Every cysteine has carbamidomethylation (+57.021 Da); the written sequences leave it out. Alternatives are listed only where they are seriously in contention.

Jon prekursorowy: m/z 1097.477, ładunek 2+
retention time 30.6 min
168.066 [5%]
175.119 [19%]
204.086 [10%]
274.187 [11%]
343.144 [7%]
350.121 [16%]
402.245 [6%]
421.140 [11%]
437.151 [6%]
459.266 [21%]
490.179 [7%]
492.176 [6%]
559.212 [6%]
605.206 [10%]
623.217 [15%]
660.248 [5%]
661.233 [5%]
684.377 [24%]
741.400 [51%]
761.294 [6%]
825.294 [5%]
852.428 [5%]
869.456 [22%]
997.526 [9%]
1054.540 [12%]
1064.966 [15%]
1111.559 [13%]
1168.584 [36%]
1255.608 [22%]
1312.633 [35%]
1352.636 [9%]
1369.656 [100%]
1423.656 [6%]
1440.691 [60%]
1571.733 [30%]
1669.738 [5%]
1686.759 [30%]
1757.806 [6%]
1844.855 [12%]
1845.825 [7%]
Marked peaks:
175.119: y1
274.187: y2
350.121: b3
402.245: y3
421.140: int M(+15.99)SAD
437.151: b4
459.266: y4
490.179: b5-H2O
605.206: b6-H2O
623.217: b6
684.377: y6
741.400: y7
761.294: b8-CH4SO
825.294: b8
852.428: y8-NH3
869.456: y8
997.526: y9
1054.540: y10
1111.559: y11
1168.584: y12
1255.608: y13
1312.633: y14
1352.636: y15-NH3
1369.656: y15
1423.656: y16-NH3
1440.691: y16
1571.733: y17
1669.738: y18-NH3
1686.759: y18
1757.806: y19
ID: MAM(+15.99)SADMAGGSGGGQQGPQGQVR
Conf.: more likely than not, 70%
Other contenders: M(+15.99)AMSADMAGGSGGGQQGPQGQVR (less likely, 30%)
The fragments leave the site open.
Protein: Uncharacterized protein (DPMN_108715, A0A9D4K9F4)
Residues: 729-751

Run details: This sample is of Dreissena polymorpha origin. Protease: trypsin. Data were collected on Q Exactive HF.